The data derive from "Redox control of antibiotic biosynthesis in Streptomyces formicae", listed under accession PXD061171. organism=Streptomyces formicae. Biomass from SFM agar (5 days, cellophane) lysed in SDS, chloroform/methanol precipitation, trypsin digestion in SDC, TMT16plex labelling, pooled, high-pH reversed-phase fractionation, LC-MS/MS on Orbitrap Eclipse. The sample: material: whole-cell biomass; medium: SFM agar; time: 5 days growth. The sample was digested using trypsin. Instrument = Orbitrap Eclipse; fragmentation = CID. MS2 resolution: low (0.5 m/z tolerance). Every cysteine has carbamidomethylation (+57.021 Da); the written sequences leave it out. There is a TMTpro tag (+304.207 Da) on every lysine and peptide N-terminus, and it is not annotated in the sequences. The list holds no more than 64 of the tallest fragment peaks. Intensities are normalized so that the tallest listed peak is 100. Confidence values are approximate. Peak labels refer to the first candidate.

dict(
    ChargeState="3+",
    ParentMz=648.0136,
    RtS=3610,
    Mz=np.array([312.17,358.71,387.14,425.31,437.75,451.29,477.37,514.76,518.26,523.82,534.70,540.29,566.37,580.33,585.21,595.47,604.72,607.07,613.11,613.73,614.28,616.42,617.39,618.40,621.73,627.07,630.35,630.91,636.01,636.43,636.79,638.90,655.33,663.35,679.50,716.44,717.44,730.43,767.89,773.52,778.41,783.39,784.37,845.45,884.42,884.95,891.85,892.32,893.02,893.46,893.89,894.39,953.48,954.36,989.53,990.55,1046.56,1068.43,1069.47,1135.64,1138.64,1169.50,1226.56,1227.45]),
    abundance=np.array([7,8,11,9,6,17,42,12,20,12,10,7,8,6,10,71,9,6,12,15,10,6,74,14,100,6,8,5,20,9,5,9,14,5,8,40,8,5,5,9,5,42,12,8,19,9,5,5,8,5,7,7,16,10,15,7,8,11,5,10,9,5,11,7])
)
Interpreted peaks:
312.17	y2 +HR
425.31	y3 +L
540.29	y4 +D
655.33	y5 +D
783.39	y6 +Q
953.48	y8 +GI
477.37	y8^2
1068.43	y9 +D
534.70	y9^2
1169.50	y10 +T
585.21	y10^2
1226.56	y11 +G
613.73	y11^2
663.35	y12^2 +V
518.26	b3 +AAA
617.39	b4 +V
716.44	b5 +V
773.52	b6 +G
989.53	b8 +TD
1046.56	b9 +G
523.82	b9^2
580.33	b10^2 +I
884.42	b15^2
514.76	b9-H2O^2
618.40	b4 13C
717.44	b5 13C
784.37	y6 13C
954.36	y8 13C
990.55	b8 13C
1069.47	y9 13C
1227.45	y11 13C
Likeliest peptide: AAAVVGTDGIQDDLHR (near certain)
Chemical formula: C76[13C]7H137N23[15N]2O28
Monoisotopic mass: 1941.0240 Da
Mass error: -2.6 ppm
Matched intensity: 53%
Protein: Transcriptional regulator, PadR family (KY5_0822c, A0A291Q261)
Location: 102-117
Protein's organism: Streptomyces formicae
Stretches of unproven order: A1-A3